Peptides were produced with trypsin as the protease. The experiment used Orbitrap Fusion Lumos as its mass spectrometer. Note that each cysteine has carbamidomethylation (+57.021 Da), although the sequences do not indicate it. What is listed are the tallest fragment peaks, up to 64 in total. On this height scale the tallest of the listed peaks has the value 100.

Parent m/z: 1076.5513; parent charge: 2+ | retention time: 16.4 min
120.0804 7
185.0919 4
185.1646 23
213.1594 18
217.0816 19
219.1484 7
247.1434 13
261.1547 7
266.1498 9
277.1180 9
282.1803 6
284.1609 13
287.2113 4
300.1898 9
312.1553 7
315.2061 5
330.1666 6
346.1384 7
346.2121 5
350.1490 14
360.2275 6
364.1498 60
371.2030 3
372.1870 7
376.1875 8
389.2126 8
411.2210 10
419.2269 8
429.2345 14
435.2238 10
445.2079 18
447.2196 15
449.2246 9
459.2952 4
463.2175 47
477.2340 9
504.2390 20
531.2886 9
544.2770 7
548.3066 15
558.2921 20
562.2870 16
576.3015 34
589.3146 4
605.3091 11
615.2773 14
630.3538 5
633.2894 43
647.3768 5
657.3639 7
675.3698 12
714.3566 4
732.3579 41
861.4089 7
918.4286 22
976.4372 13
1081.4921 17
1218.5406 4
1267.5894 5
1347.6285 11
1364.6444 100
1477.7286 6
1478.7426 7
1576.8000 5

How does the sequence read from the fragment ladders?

The precursor sits at m/z 1076.5513 with charge 2+, so the neutral mass is 2151.088 Da.

Stepping through the y ions from the C-terminus, beginning from water plus a proton (19.018):
y2 261.1547: +242.1369 = a gap that could be E + L/I, or K + N
y3 389.2126: +128.0579 = Q
y4 504.2390: +115.0264 = D
y5 633.2894: +129.0504 = E
y6 732.3579: +99.0685 = V
y7 918.4286: +186.0707 = W
y8 1081.4921: +163.0635 = Y
y ion 1267.5894: +186.0973 = a gap that could be W, or S + V
y ion 1364.6444: +97.0550 = P
y ion 1477.7286: +113.0842 = L/I
y ion 1576.8000: +99.0714 = V
Remainder from the last y ion to MH+: 575.30 = a gap, left open

b ladder from the N-terminus, baseline proton = 1.007:
b2 213.1594: +212.1521 = a gap that could be L/I + V
b3 300.1898: +87.0304 = S
b4 429.2345: +129.0447 = E
b5 576.3015: +147.0670 = F
b6 675.3698: +99.0683 = V

These steps get as far as [212.1521 Da]SEFVLP[186.0973 Da]YWVEDQ[242.1369 Da], leaving the gaps open. L stands for leucine or isoleucine, which have the same mass.

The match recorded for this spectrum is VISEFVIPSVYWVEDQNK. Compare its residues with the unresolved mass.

212.1521: VI, 212.152 by calculation
186.0973: SV, 186.100 by calculation
242.1369: NK, 242.138 by calculation
The peptide's calculated mass is 2151.089 Da.

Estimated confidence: confident
Peak assignments: 120.08 -> immonium F | 185.09 -> int(PS) | 185.16 -> a2 | 213.16 -> b2 | 217.08 -> int(SE) | 219.15 -> int(FV-CO) | 247.14 -> int(FV) | 261.15 -> y2 | 266.15 -> int(PSV-H2O) | 277.12 -> int(EF) | 282.18 -> b3-H2O | 284.16 -> int(PSV) | 300.19 -> b3 | 312.16 -> int(ISE-H2O) | 330.17 -> int(ISE) | 346.14 -> int(SEF-H2O) | 350.15 -> int(YW) | 360.23 -> int(FVI) | 364.15 -> int(SEF) | 371.20 -> y3-H2O | 372.19 -> y3-NH3 | 376.19 -> int(EFV) | 389.21 -> y3 | 411.22 -> b4-H2O | 429.23 -> b4 | 447.22 -> int(PSVY) | 463.22 -> int(SEFV) | 477.23 -> int(ISEF) | 504.24 -> y4 | 548.31 -> a5 | 558.29 -> b5-H2O | 576.30 -> b5 | 615.28 -> y5-H2O | 633.29 -> y5 | 647.38 -> a6 | 657.36 -> b6-H2O | 675.37 -> b6 | 732.36 -> y6 | 918.43 -> y7 | 1081.49 -> y8 | 1267.59 -> y10 | 1347.63 -> y11-NH3 | 1364.64 -> y11 | 1477.73 -> y12 | 1478.74 -> y12 13C | 1576.80 -> y13